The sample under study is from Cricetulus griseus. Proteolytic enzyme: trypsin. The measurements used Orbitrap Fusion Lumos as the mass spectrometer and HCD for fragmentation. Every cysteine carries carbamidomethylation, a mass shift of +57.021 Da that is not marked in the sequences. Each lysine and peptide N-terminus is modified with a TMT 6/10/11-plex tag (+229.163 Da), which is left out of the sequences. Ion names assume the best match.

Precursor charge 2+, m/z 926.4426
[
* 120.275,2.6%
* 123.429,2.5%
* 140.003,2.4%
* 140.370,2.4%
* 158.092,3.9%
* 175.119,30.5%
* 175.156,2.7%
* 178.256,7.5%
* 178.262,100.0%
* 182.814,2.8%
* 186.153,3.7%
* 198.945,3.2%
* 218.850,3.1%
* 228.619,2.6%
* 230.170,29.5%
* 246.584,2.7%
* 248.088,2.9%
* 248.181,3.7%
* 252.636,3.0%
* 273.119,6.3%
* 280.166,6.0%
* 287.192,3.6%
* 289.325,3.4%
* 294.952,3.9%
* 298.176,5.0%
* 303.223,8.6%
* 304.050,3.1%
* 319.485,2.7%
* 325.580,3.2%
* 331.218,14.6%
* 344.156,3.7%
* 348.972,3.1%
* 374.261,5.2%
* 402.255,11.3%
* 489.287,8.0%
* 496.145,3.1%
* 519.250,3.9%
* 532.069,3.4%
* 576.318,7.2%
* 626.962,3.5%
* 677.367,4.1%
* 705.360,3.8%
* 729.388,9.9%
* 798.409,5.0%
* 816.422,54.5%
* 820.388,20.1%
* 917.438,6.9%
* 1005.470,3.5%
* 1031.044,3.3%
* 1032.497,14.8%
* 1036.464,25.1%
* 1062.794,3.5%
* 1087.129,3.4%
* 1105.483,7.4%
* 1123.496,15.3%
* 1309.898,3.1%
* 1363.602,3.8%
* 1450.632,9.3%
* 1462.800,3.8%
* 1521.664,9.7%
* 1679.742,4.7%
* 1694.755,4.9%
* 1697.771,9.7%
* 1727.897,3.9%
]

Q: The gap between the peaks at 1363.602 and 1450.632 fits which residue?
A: Gap of 87.030 observed, consistent with residue mass 87.032 for serine (S).

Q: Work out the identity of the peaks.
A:
mz,ion
158.09,y1-NH3+
175.12,y1+
230.17,intact tag
273.12,y2-NH3+
280.17,internal SPL-H2O
298.18,internal SPL
303.22,a1+
331.22,b1+
344.16,y3-NH3+
374.26,a2+
402.26,b2+
489.29,b3+
519.25,y5+
576.32,b4+
677.37,a5+
705.36,b5+
729.39,y7+
798.41,y8-H2O+
816.42,y8+
820.39,b6+
917.44,precursor-H2O++
1032.50,y10+
1036.46,b8+
1105.48,b9-H2O+
1123.50,b9+
1363.60,y13+
1450.63,y14+
1521.66,y15+

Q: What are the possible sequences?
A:
1. TASSEDTDSPLSAADR 99%

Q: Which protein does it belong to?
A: Histidine protein methyltransferase 1 homolog (Mettl18, G3HYM4), residues 68 to 83.

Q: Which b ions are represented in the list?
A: b1, b2, b3, b4, b5, b6, b8 and b9.

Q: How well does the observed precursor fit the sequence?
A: Referenced to the computed m/z of 926.4421, the error is +0.5 ppm.

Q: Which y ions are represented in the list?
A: y1, y5, y7, y8, y10, y13, y14 and y15.